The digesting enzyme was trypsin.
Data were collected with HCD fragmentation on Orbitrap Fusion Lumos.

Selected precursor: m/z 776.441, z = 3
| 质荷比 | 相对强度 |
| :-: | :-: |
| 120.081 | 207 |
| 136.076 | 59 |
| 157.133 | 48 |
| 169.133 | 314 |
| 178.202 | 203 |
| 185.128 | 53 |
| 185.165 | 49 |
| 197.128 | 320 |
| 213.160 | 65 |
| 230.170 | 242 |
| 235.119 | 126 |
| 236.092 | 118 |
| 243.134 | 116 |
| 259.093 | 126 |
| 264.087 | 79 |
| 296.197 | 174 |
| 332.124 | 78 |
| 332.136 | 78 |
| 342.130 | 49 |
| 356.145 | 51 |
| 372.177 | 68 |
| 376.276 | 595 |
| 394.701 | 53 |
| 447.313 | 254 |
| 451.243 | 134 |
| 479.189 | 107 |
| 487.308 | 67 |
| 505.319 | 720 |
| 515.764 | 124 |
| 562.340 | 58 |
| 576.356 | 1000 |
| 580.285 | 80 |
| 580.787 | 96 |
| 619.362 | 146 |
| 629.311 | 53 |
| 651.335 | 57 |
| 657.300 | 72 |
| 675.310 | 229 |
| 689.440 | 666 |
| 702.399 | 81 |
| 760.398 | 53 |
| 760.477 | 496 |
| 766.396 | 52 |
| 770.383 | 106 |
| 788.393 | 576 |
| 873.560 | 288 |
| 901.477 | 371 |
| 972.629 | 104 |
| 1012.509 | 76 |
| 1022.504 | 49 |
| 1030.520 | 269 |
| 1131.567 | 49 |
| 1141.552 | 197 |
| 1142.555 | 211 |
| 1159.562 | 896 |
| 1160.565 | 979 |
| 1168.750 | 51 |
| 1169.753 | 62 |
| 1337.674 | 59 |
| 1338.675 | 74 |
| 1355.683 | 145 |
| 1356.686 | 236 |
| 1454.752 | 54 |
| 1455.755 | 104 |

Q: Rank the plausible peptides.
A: HPDEPVLLEEPVVLALAEK[+229.1629]
Confidence: 99%

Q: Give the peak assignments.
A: int(LA-CO) at 157.133 | int(PV-CO) at 169.133 | int(LA) at 185.128 | int(VL-CO) at 185.165 | int(PV) at 197.128 | int(VL) at 213.160 | whole tag at 230.170 | b2 at 235.119 | int(LE) at 243.134 | int(EE) at 259.093 | int(PVV) at 296.197 | b3-H2O at 332.136 | int(PDE) at 342.130 | int(EEP) at 356.145 | int(LEE) at 372.177 | y1 at 376.276 | b7²⁺ at 394.701 | b8²⁺ at 451.243 | b4 at 479.189 | y2-H2O at 487.308 | y2 at 505.319 | b9²⁺ at 515.764 | y3 at 576.356 | b10²⁺ at 580.285 | b10²⁺+i at 580.787 | int(PDEPVL) at 651.335 | b6-H2O at 657.300 | b6 at 675.310 | y4 at 689.440 | a7 at 760.398 | y5 at 760.477 | b7-H2O at 770.383 | b7 at 788.393 | y6 at 873.560 | b8 at 901.477 | y7 at 972.629 | b9-H2O at 1012.509 | b9 at 1030.520 | a10 at 1131.567 | b10-H2O at 1141.552 | b10-H2O+i at 1142.555 | b10 at 1159.562 | b10+i at 1160.565 | y9 at 1168.750 | y9+i at 1169.753 | b12-H2O at 1337.674 | b12-H2O+i at 1338.675 | b12 at 1355.683 | b12+i at 1356.686 | b13 at 1454.752

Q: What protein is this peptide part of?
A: Aldo-keto reductase family 1 member A1 (Akr1a1, Q9JII6), residues 222 to 240.

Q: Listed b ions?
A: b2, b4, b6, b7, b8, b9, b10, b12 and b13.